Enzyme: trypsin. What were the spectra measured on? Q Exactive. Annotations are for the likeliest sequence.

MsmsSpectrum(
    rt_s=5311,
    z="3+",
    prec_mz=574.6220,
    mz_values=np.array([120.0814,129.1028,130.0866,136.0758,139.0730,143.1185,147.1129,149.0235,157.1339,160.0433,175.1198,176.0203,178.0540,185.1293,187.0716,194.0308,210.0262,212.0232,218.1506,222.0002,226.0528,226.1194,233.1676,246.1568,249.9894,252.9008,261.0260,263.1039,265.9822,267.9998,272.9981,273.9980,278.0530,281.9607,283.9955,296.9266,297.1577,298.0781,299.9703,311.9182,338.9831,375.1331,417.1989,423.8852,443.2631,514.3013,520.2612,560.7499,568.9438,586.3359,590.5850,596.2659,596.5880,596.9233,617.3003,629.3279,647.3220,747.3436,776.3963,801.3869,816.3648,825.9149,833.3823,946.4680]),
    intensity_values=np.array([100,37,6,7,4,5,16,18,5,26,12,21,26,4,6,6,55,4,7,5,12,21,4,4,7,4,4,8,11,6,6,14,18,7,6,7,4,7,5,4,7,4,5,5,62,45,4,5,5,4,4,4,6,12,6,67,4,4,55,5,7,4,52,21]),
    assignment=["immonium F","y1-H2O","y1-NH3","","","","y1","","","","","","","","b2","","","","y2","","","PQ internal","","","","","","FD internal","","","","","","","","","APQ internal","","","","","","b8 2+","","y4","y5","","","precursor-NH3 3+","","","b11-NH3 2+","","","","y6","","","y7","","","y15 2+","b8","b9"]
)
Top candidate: AN(deam)GFKAENIFDAPQAK
Reliability: 98%
PTMs: deamidation on N2
Molecular formula: C77H116N20O25
Theoretical neutral mass: 1720.8420 Da
Precursor mass error: +1.2 ppm
Bonds covered: 9 of 15
Precursor neutral mass: 1720.844 Da